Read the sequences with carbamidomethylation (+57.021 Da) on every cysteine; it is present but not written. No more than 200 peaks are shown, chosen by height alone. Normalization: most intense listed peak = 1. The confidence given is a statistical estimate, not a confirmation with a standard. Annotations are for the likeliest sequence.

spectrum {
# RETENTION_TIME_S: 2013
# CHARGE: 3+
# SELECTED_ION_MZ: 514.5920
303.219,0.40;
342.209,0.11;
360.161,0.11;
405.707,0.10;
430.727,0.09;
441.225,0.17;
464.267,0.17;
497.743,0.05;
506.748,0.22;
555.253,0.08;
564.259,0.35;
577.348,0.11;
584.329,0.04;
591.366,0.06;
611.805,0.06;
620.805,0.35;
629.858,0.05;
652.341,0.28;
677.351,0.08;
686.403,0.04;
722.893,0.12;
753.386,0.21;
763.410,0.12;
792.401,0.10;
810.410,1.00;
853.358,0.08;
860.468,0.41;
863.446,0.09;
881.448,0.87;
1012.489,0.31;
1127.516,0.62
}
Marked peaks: 303.219 [y2] | 360.161 [LDM internal] | 405.707 [y7²⁺] | 441.225 [y8²⁺] | 497.743 [y9-H2O²⁺] | 506.748 [y9²⁺] | 555.253 [y10-H2O²⁺] | 564.259 [y10²⁺] | 611.805 [y11-H2O²⁺] | 620.805 [y11²⁺] | 652.341 [y5] | 677.351 [y12²⁺] | 753.386 [y6] | 792.401 [y7-H2O] | 810.410 [y7] | 863.446 [y8-H2O] | 881.448 [y8] | 1012.489 [y9] | 1127.516 [y10]
Ranked matches:
1. STILDMAGTFSDKR | 99%
PTMs: none; Elemental formula: C65H108N18O23S; Share of listed intensity explained: 80%; From protein: (thale cress) hypothetical protein (At3g29240, A0A384KBC8); Taxon: Arabidopsis thaliana

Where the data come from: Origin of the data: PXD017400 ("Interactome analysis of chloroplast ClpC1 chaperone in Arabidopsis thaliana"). The material is from Arabidopsis thaliana. Experimental condition: material: rosette leaf, StrepTactin affinity eluate. enzyme=trypsin. Source instrument: Q Exactive.